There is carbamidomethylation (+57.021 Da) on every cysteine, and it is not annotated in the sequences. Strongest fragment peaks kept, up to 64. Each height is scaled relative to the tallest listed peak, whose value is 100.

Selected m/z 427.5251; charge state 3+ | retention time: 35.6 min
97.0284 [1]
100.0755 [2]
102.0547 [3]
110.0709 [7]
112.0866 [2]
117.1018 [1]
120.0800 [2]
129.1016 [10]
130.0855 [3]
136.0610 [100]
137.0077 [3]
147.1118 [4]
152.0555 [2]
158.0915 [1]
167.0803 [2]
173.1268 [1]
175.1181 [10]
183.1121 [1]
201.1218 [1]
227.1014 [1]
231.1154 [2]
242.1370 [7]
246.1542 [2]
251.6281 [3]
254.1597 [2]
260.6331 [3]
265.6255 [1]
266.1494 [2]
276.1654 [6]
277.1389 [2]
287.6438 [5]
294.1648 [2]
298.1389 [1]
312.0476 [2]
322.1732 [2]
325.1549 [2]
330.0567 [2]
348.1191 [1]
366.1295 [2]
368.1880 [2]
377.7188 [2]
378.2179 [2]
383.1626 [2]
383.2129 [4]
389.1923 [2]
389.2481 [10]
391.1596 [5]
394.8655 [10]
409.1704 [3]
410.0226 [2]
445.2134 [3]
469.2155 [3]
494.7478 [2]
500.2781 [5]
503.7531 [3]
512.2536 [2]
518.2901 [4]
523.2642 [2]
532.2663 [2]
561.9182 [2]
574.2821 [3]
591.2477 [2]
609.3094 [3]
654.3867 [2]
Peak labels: 175.12 = y1, 246.15 = y2, 383.21 = y3, 512.25 = y4, 609.31 = y5, 294.16 = b2, 158.09 = y1-NH3, 445.21 = y9-H3PO4²⁺, 523.26 = y10-H3PO4²⁺, 277.14 = b2-NH3, 574.28 = b6-H3PO4, 287.64 = b6-H3PO4²⁺, 469.22 = b9-H3PO4²⁺, 394.87 = precursor-H3PO4³⁺, 102.05 = immonium E, 110.07 = immonium H, 112.09 = immonium R-NH3
Putative peptide: HRPGGS[Phospho]PEHAR
How sure: 0.99
Not ruled out: none in contention
Mods: phosphorylation on S6 | Theoretical neutral mass: 1279.5571 Da | Precursor mass error: -2.9 ppm | Protein: Coiled-coil domain containing 85A (Ccdc85a, A0ABK0LS67) | Protein positions: 315-325 | Precursor neutral mass: 1279.553 Da

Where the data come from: The study covers Macaca mulatta and Rattus norvegicus. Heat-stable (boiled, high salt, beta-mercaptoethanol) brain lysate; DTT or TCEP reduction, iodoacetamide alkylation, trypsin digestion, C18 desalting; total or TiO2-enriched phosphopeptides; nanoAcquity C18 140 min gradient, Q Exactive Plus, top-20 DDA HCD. Digestion was done with trypsin.